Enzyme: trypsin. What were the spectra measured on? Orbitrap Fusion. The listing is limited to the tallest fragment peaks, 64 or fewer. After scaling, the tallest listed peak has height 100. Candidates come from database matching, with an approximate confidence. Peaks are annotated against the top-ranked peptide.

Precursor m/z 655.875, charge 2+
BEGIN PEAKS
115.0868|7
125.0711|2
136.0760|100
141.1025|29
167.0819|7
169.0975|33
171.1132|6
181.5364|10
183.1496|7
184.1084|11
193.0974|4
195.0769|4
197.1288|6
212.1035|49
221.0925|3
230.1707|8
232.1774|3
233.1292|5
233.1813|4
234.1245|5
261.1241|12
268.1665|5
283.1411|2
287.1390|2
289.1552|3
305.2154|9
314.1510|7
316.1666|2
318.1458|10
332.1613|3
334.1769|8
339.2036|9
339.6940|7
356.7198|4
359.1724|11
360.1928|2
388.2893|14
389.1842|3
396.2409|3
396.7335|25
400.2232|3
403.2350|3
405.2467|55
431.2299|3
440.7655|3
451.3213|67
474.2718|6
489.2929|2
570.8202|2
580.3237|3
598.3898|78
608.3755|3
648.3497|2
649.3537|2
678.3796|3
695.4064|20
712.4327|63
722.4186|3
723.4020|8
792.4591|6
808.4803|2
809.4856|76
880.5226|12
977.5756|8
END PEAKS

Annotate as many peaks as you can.
136.08 is immonium Y; 141.10 is int PA-CO; 169.10 is int PA; 171.11 is b2; 184.11 is int PN-CO; 193.10 is int GY-CO; 212.10 is int PN; 221.09 is int GY; 233.13 is int YP-CO; 261.12 is int YP; 283.14 is int APN; 305.22 is whole tag; 316.17 is b3-H2O; 318.15 is int GYP; 332.16 is int YPA; 334.18 is b3; 359.17 is int PNF; 389.18 is int GYPA; 396.73 is y4-NH3²⁺; 403.24 is a4; 405.25 is y4²⁺; 431.23 is b4; 440.77 is y5²⁺; 451.32 is y1; 489.29 is y6²⁺; 570.82 is y7²⁺; 598.39 is y2; 695.41 is y3-NH3; 712.43 is y3; 792.46 is y4-NH3; 809.49 is y4; 880.52 is y5; 977.58 is y6

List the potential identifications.
* IGYPAPNFK(tmtpro) (confidence 0.99)